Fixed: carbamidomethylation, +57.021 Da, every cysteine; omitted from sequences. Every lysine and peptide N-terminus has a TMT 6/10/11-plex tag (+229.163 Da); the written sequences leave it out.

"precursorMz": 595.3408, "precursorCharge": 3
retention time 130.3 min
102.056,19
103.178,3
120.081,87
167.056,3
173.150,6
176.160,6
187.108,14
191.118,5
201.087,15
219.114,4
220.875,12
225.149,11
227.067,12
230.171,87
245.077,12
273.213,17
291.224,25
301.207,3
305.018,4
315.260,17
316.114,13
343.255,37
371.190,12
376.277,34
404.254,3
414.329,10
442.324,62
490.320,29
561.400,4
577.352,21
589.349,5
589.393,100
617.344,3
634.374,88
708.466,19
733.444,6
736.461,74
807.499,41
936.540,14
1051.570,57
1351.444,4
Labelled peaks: 376.277 [y1], 490.320 [y2], 577.352 [y3], 634.374 [y4], 733.444 [y5], 343.255 [b1], 442.324 [b2], 589.393 [b3], 736.461 [b4], 807.499 [b5], 936.540 [b6], 1051.570 [b7], 617.344 [y4-NH3], 315.260 [a1], 414.329 [a2], 561.400 [a3], 708.466 [a4], 191.118 [internal FA-CO], 201.087 [internal AE], 219.114 [internal FA], 227.067 [internal ED-H2O], 245.077 [internal ED], 316.114 [internal AED], 102.056 [Imm-E], 120.081 [Imm-F], 230.171 [intact tag]
Peptide: LVFFAEDVGSNK
Conf.: 99%
Alternatives: -
Elemental formula: C77[13C]8H132N16[15N]2O23; Precursor error: +4.7 ppm; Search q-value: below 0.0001; Protein's organism: Mus musculus

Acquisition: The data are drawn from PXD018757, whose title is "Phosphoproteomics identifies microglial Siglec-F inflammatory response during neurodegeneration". Biological source: Mus musculus. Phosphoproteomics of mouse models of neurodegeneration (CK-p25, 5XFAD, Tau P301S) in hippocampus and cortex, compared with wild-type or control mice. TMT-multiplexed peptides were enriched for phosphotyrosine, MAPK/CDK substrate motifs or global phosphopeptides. Experimental condition: method: TMT labelled, phosphopeptide enrichment, LC-MS/MS. The digesting enzyme was trypsin. Spectra were acquired by HCD fragmentation.